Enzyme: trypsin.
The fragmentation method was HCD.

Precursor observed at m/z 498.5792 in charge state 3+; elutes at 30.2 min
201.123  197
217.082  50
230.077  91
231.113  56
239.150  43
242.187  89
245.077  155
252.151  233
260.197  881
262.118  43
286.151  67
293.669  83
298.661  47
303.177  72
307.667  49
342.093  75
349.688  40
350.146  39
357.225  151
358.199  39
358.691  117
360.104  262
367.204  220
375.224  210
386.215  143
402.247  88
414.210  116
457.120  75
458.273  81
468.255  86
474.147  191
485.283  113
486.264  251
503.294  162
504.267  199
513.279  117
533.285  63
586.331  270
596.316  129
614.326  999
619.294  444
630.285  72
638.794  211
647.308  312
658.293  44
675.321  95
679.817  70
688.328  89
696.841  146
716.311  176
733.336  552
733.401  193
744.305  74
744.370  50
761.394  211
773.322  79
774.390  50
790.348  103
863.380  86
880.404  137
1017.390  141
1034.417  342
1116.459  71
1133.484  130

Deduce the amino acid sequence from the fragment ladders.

Charge 3+ and m/z 498.5792 put the neutral mass of the precursor at 1492.716 Da.

Take water plus a proton (19.018) as the start and read the y series from the C-terminus:
y2 260.197: +241.179 = possibly K + L/I
y3 375.224: +115.027 = D
y4 504.267: +129.043 = E
y5 619.294: +115.027 = D
y6 733.336: +114.042 = N
y7 880.404: +147.068 = F
The gap from the last y ion to the whole peptide (MH+) is 613.32, which corresponds to a stretch that the mass alone does not identify

b series, N-terminal residue first, counted from a proton (1.007):
b2 201.123: +200.116 = possibly L/I + S, or T + V
b3 357.225: +156.102 = R
b4 486.264: +129.039 = E
b5 614.326: +128.062 = Q
b6 761.394: +147.068 = F

Reading, N- to C-terminus: <gap 200.116>REQFNDED<gap 241.179> (unresolved stretches are given as masses).

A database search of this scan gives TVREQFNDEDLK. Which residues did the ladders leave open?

- TV: calculated 200.116, observed 200.116
- LK: calculated 241.179, observed 241.179
The whole peptide comes to 1492.716 Da, against 1492.716 measured.

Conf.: near certain
Peaks accounted for: b2+ (201.123); DE-CO internal (217.082); ND internal (230.077); y2-H2O+ (242.187); DE internal (245.077); y2+ (260.197); FN internal (262.118); RE internal (286.151); b5-H2O++ (298.661); b5++ (307.667); DED-H2O internal (342.093); b3+ (357.225); y3-NH3+ (358.199); DED internal (360.104); y3+ (375.224); REQ internal (414.210); a4+ (458.273); b4-H2O+ (468.255); NDED internal (474.147); b4+ (486.264); y4+ (504.267); VREQ internal (513.279); a5+ (586.331); b5-H2O+ (596.316); b5+ (614.326); y5+ (619.294); y10-NH3++ (638.794); y10++ (647.308); y11-NH3++ (688.328); y11++ (696.841); y6-NH3+ (716.311); y6+ (733.336); a6+ (733.401); b6-NH3+ (744.370); b6+ (761.394); y7-NH3+ (863.380); y7+ (880.404)